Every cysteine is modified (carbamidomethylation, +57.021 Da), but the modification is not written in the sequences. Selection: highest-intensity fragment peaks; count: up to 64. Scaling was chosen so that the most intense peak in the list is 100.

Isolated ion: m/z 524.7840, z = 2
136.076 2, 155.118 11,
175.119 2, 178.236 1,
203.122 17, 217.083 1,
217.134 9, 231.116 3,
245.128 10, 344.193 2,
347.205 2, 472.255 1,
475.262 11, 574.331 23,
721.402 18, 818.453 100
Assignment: VMPFVQATR, 0.99
Modifications: none; Theoretical neutral mass: 1047.5535 Da; Mass error: -0.1 ppm; Explained intensity: 92%; Neutral mass: 1047.553 Da; Residues whose order the peaks leave open: V1-M2, A7-T8
Identified fragments: 175.119 y1; 203.122 a2; 217.134 int. PF-CO; 231.116 b2; 245.128 int. PF; 347.205 y3; 472.255 int. PFVQ; 475.262 y4; 574.331 y5; 721.402 y6; 818.453 y7

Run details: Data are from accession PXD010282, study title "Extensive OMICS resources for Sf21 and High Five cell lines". Species in the dataset: Spodoptera frugiperda and Trichoplusia ni. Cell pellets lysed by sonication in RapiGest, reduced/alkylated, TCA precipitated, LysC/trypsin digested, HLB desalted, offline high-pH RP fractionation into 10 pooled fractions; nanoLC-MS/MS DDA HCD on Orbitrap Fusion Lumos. The proteins were cleaved with trypsin. Fragments with a clear isotope pattern were recalculated as singly charged ions.